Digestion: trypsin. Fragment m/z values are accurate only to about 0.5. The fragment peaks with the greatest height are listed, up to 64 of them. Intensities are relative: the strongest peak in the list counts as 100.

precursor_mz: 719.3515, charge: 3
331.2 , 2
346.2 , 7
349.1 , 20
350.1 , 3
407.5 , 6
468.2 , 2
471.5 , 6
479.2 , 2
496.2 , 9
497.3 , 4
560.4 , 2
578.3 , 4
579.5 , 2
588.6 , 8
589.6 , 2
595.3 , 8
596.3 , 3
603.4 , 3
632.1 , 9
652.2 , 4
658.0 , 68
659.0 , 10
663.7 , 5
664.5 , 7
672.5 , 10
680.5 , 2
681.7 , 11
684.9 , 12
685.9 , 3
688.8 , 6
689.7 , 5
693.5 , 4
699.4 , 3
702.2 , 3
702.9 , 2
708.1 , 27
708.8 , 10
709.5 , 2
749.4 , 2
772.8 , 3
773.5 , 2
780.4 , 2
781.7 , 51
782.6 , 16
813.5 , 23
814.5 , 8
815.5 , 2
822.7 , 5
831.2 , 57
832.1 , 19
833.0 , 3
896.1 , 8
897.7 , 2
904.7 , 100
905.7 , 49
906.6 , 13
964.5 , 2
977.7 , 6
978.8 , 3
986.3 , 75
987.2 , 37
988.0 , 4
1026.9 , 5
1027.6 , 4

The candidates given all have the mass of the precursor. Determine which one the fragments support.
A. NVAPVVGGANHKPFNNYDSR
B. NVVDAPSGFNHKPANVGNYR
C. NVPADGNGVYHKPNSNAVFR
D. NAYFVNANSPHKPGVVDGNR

D fits best.

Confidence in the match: strong
Peak identities:
| m/z | ion |
|---|---|
| 346.2 | y3 |
| 349.1 | b3 |
| 350.1 | b3 isotope |
| 479.2 | b4-NH3 |
| 496.2 | b4 |
| 497.3 | b4 isotope |
| 560.4 | y5 |
| 578.3 | b5-NH3 |
| 595.3 | b5 |
| 596.3 | b5 isotope |
| 632.1 | y12++ |
| 658.0 | y18+++ |
| 672.5 | b12++ |
| 681.7 | y19+++ |
| 749.4 | b14++ |
| 780.4 | b7 |
| 781.7 | y15++ |
| 813.5 | y8 |
| 814.5 | y8 isotope |
| 831.2 | y16++ |
| 904.7 | y17++ |
| 986.3 | y18++ |